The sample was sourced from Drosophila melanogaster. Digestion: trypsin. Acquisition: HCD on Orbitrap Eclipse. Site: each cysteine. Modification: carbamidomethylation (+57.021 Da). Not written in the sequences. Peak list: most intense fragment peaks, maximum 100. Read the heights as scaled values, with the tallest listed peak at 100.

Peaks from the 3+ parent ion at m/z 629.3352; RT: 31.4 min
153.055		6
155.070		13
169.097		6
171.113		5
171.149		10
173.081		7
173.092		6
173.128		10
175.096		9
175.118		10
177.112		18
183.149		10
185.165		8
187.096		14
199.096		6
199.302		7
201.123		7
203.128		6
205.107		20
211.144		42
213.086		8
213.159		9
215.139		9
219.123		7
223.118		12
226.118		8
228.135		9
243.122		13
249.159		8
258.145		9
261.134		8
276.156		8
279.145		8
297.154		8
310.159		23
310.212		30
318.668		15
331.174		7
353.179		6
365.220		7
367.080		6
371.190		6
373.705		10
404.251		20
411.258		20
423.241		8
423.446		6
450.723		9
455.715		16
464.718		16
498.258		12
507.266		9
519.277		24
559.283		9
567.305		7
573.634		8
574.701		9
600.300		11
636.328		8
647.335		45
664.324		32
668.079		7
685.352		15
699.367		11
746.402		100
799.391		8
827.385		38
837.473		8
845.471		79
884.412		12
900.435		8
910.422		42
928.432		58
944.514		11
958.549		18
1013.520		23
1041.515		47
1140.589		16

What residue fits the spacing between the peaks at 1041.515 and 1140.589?
For a gap of 99.074, the match is valine (V), with residue mass 99.068.

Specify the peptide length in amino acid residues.
15 amino acid residues.

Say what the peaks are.
y2 +EK	276.156
y3 +K	404.251
y4 +D	519.277
y5 +Q	647.335
y6 +V	746.402
y6++	373.705
y7 +V	845.471
y7++	423.241
y8 +L	958.549
b5	664.324
b6 +Y	827.385
b7 +T	928.432
b7++	464.718
b8 +L	1041.515
b9 +V	1140.589
y2-H2O	258.145
b7-H2O	910.422
b7-H2O++	455.715
a5	636.328
a6	799.391
a7	900.435
a8	1013.520
int. LV-CO	185.165
int. LV	213.159
int. TL	215.139
int. VQ	228.135

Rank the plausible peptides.
CSRFLYTLVVQDKEK - confident, 99%